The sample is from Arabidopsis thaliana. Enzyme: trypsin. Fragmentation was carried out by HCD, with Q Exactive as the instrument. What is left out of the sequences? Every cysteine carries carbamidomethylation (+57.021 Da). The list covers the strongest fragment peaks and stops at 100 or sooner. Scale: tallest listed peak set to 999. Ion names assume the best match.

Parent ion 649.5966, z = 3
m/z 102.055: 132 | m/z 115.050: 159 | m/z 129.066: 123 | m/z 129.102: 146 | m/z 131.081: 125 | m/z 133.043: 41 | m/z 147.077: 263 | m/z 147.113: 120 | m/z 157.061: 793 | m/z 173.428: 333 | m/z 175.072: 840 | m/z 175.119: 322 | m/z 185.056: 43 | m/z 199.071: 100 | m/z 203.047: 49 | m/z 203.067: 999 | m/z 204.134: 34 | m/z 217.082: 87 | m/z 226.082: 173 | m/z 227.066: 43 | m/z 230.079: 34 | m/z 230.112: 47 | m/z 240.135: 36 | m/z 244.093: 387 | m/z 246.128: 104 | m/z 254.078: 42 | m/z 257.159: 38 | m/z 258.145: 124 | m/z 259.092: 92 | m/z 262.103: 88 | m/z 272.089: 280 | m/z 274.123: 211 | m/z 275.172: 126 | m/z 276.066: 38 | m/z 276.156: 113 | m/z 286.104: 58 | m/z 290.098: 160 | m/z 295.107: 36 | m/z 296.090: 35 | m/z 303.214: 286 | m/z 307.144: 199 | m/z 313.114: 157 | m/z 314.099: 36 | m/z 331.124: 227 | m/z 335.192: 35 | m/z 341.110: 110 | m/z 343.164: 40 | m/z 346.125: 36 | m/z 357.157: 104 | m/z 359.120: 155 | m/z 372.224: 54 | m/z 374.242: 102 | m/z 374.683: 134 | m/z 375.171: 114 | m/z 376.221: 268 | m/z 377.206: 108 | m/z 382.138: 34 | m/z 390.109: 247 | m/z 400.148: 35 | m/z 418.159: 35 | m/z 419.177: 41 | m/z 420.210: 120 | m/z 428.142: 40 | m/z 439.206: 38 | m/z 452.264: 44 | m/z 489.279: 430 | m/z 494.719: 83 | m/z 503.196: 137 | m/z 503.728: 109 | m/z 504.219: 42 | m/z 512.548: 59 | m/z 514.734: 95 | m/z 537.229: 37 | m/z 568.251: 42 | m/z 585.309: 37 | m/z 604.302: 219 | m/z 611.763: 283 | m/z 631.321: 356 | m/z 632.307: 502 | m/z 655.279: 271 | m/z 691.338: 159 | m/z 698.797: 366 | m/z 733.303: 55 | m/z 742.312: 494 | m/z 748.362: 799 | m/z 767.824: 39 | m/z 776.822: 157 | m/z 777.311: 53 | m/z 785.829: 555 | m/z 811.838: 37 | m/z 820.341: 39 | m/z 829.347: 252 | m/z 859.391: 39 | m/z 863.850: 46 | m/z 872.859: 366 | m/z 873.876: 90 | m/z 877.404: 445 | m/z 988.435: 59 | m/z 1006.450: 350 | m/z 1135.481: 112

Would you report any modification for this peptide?
Negative.

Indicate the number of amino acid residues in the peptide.
19 amino acid residues.

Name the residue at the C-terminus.
That is arginine (R).

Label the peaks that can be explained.
175.119 y1, 303.214 y2, 489.279 y4, 604.302 y5, 691.338 y6, 748.362 y7, 374.683 y7^2+, 877.404 y8, 439.206 y8^2+, 1006.450 y9, 503.728 y9^2+, 1135.481 y10, 568.251 y10^2+, 611.763 y11^2+, 655.279 y12^2+, 698.797 y13^2+, 742.312 y14^2+, 785.829 y15^2+, 829.347 y16^2+, 872.859 y17^2+, 203.067 b2, 290.098 b3, 859.391 y8-H2O, 988.435 y9-H2O, 494.719 y9-H2O^2+, 733.303 y14-H2O^2+, 776.822 y15-H2O^2+, 777.311 y15-NH3^2+, 820.341 y16-H2O^2+, 863.850 y17-H2O^2+, 185.056 b2-H2O, 272.089 b3-H2O, 359.120 b4-H2O, 175.072 a2, 262.103 a3, 199.071 internal SE-H2O, 217.082 internal SE, 240.135 internal EK-H2O, 258.145 internal EK, 259.092 internal EE, 346.125 internal SEE, 102.055 imm. E

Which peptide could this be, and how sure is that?
SDSSSSSSSEEEGSDGEKR, 0.99